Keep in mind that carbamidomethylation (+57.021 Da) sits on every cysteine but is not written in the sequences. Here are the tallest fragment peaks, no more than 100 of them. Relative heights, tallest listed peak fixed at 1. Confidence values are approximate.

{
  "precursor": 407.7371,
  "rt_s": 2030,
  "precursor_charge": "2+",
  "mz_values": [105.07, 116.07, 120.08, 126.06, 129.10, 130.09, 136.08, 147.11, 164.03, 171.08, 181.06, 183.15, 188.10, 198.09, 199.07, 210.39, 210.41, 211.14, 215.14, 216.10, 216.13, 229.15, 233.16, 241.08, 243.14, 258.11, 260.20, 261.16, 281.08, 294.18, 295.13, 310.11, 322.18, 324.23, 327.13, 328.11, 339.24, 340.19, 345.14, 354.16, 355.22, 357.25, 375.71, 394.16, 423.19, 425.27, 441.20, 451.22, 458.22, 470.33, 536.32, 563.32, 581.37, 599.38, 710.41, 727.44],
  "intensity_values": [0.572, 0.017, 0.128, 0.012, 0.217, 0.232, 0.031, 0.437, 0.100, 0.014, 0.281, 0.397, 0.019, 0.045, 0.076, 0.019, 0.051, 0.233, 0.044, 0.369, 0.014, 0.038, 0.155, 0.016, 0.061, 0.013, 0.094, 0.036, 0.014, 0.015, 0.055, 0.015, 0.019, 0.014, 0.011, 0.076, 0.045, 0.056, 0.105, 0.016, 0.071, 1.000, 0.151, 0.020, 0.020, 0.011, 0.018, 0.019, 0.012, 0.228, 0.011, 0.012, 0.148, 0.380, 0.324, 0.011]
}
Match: SQELPIK
Reliability: firm, 99%
Theoretical neutral mass: 813.4596 Da
Error: +0.0 ppm
Backbone bonds with an ion: 6 of 6
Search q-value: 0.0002
Species: Clostridioides difficile
Precursor neutral mass: 813.460 Da
Peak labels: 129.10 y_1-H2O | 130.09 y_1-NH3 | 147.11 y_1 | 183.15 LP-CO internal | 188.10 a_2 | 198.09 b_2-H2O | 199.07 b_2-NH3 | 211.14 LP internal | 215.14 EL-CO internal | 216.10 b_2 | 243.14 EL internal | 258.11 QE internal | 260.20 y_2 | 322.18 ELP-H2O internal | 324.23 LPI internal | 327.13 b_3-H2O | 328.11 b_3-NH3 | 339.24 y_3-H2O | 340.19 ELP internal | 345.14 b_3 | 355.22 y_6-H2O++ | 357.25 y_3 | 441.20 b_4-NH3 | 458.22 b_4 | 470.33 y_4 | 581.37 y_5-H2O | 599.38 y_5 | 710.41 y_6-NH3 | 727.44 y_6

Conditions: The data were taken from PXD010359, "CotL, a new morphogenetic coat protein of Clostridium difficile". organism=Clostridioides difficile 630. Conditions of this sample: strain: 630; material: spores; extract: total spore proteins, urea 8 M. The peptides result from digestion with trypsin. The spectra come from Q Exactive HF, and fragmentation was by HCD.